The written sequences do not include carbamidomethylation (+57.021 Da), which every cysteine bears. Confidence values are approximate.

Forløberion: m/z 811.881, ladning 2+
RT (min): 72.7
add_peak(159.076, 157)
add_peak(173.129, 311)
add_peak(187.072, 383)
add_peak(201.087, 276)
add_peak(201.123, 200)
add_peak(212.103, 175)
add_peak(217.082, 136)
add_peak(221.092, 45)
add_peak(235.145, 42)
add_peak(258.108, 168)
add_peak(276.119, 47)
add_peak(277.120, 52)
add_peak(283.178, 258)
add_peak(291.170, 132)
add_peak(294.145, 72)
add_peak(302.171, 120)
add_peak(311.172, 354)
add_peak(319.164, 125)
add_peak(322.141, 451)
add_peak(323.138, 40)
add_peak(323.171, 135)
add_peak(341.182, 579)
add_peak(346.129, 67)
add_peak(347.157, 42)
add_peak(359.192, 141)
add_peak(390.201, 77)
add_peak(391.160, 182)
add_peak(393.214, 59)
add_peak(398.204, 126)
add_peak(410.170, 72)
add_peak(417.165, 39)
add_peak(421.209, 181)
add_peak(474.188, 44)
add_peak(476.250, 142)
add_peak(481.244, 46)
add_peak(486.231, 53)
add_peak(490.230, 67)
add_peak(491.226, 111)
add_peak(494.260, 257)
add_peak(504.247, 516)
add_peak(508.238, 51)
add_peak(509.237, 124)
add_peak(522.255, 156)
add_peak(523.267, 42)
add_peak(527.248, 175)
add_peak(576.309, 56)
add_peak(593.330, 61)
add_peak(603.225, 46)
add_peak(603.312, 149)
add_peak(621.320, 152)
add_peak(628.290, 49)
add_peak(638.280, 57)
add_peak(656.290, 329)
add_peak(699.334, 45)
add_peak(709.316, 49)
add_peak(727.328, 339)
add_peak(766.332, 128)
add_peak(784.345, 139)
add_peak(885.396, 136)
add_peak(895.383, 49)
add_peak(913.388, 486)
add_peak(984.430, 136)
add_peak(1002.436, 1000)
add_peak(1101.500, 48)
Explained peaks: a2 at 173.129, y2-H2O at 201.087, b2 at 201.123, internal PGG at 212.103, y3-H2O at 258.108, y3 at 276.119, b3 at 302.171, internal VPGG at 311.172, internal TGY at 322.141, b4-H2O at 341.182, y4 at 347.157, b4 at 359.192, internal PGGVS at 398.204, internal SEEA at 417.165, internal TGYV at 421.209, a5 at 494.260, b5-H2O at 504.247, b5 at 522.255, internal PGGVSE at 527.248, a6 at 593.330, b6-H2O at 603.312, b6 at 621.320, y11-H2O at 984.430, y11 at 1002.436, y12 at 1101.500
Leading candidate: SITGYVPGGVSEEAGEA
Reliability: 90%
Mods: none
Elemental formula: C69H107N17O28
Calculated mass: 1621.7471 Da
Intensity explained: 56%
Bonds covered: 7 of 16
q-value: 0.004
Termini: one end was not made by the enzyme
Order not shown by the fragments: S1-I2, P7-E13, G15-A17

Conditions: Sample conditions: organism: Thalassiosira pseudonana; strain: CCMP1335; material: whole cells; treatment: cobalt added (no zinc); time: log phase; medium: EDTA-buffered trace metal seawater medium. Proteins were digested with trypsin. Source instrument: Q Exactive.